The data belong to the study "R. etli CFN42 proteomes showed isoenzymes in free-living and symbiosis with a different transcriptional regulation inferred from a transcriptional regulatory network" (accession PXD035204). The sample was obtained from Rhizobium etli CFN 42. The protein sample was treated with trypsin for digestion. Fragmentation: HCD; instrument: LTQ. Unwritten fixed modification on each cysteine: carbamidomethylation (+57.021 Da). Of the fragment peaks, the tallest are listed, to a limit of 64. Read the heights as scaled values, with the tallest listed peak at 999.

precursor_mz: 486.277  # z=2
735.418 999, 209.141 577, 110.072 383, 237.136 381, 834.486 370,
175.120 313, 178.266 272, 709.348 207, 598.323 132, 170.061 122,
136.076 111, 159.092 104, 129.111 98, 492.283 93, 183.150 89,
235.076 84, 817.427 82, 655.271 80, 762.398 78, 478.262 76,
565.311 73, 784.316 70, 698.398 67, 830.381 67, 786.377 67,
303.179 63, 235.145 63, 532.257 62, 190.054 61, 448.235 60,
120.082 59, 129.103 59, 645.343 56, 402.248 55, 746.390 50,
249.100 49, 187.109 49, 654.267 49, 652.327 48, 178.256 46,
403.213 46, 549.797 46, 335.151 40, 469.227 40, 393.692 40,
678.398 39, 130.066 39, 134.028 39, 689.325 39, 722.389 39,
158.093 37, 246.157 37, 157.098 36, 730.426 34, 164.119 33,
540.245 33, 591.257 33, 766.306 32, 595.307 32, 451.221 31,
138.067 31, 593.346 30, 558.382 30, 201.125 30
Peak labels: 175.120 is y1, 402.248 is y4, 565.311 is y5, 678.398 is y6, 735.418 is y7, 834.486 is y8, 237.136 is b2, 158.093 is y1-NH3, 209.141 is a2, 110.072 is imm. H, 136.076 is imm. Y
Best hit: HVGLYGLGR - 0.99
Modified residues: none
Calculated mass: 970.5348 Da
Bond coverage: 6 of 8
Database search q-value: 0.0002
From protein: Probable 2-hydroxyacid dehydrogenase protein (RHE_CH03621, Q2K460)
Residues: 145-153
Organism: Rhizobium etli
Measured neutral mass: 970.539 Da
Order not shown by the fragments: G6-G8
Probable second peptide in the scan: GVATIEPMR, 2+, precursor 487.26. Ions: 157.098 is b2, 403.213 is y3, 532.257 is y4, 645.343 is y5, 746.390 is y6, 817.427 is y7